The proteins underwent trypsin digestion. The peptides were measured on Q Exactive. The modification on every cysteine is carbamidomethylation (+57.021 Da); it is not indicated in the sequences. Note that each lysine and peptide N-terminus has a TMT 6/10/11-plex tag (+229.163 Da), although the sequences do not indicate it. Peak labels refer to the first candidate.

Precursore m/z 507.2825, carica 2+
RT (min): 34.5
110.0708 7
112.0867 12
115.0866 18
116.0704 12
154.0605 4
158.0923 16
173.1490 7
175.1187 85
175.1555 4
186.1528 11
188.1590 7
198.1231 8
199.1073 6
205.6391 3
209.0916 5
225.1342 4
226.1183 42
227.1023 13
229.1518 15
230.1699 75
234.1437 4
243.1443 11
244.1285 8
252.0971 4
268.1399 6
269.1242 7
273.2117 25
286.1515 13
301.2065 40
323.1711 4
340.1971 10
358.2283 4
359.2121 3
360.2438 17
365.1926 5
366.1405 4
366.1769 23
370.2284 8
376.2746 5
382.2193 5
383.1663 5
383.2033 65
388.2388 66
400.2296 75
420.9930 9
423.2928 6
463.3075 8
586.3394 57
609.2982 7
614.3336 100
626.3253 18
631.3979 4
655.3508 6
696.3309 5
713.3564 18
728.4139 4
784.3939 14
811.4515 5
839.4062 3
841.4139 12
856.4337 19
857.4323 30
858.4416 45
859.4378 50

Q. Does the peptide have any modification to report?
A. No.

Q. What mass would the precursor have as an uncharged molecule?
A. 1012.550 Da, which is the difference m/z − 1.00728 multiplied by 2.

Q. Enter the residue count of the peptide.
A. Its length is 7 residues.

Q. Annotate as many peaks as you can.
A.
614.3336 b4
175.1187 y1
230.1699 cleaved tag
400.2296 y3
388.2388 b2
383.2033 y3-NH3
586.3394 a4
226.1183 internal PQ
301.2065 b1
273.2117 a1
713.3564 y6
626.3253 y5
360.2438 a2
158.0923 y1-NH3
286.1515 y2-NH3
227.1023 internal PE
112.0867 immonium R-NH3
370.2284 b2-H2O
198.1231 internal PQ-CO
609.2982 y5-NH3
199.1073 internal PE-CO
696.3309 y6-NH3
382.2193 y3-H2O
209.0916 internal PE-H2O

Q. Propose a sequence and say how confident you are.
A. ASPEPQR 90%

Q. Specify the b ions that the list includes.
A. b1, b2 and b4.

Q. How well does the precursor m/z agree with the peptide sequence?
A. The expected m/z is 507.2825, making the error 0.0 ppm.

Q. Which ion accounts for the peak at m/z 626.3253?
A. That peak, m/z 626.3253, is y5: the last 5 residues (PEPQR), charge 1+.

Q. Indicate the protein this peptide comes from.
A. Large proline-rich protein BAG6 (BAG6, P46379), residues 963 to 969.